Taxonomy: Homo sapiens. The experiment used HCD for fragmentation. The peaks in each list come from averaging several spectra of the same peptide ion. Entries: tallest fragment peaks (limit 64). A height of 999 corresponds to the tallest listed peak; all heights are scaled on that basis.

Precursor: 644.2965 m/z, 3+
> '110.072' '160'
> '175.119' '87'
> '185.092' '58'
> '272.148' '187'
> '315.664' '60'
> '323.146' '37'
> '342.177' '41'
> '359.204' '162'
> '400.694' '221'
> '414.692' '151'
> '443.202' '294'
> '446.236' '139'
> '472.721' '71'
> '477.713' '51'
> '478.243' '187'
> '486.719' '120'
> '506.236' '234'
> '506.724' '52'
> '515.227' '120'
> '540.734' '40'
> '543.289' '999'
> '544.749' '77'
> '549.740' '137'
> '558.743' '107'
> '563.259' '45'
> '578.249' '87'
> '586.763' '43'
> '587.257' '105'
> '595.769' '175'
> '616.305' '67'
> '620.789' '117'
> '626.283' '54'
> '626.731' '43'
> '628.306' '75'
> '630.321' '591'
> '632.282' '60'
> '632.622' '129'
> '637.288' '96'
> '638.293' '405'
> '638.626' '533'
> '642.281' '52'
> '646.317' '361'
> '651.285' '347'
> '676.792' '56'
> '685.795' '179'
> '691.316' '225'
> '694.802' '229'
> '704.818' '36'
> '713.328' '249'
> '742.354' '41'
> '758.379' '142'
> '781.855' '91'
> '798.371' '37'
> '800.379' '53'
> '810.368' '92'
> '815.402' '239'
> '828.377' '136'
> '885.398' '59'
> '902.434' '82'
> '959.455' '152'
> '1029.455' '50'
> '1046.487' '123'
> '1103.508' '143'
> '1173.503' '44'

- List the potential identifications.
  1. Q(pyro)SLGHGQHGSGSGQSPSPSR - secure, 99%

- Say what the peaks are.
  - 110.072: imm H
- 175.119: y1
- 185.092: int SP
- 272.148: y5++
- 315.664: y6++
- 323.146: int HGQ
- 342.177: y3-NH3
- 359.204: y3
- 414.692: b8++
- 443.202: b9++
- 446.236: y4
- 477.713: b10-H2O++
- 478.243: a5
- 486.719: b10++
- 506.236: b5
- 515.227: b11++
- 543.289: y5
- 549.740: b12-H2O++
- 558.743: b12++
- 563.259: b6
- 578.249: b13-H2O++
- 587.257: b13++
- 620.789: y13++
- 630.321: y6
- 638.293: precursor-H2O+++
- 638.626: precursor-NH3+++
- 642.281: b14-H2O++
- 651.285: b14++
- 685.795: b15-H2O++
- 691.316: b7
- 694.802: b15++
- 704.818: y15-NH3++
- 713.328: y15++
- 758.379: y7
- 781.855: y16++
- 798.371: y8-NH3
- 800.379: a8
- 810.368: y17++
- 815.402: y8
- 828.377: b8
- 885.398: b9
- 902.434: y9
- 959.455: y10
- 1029.455: b11
- 1046.487: y11
- 1103.508: y12
- 1173.503: b13

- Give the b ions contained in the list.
  b5, b6, b7, b8, b9, b10, b11, b12, b13, b14 and b15.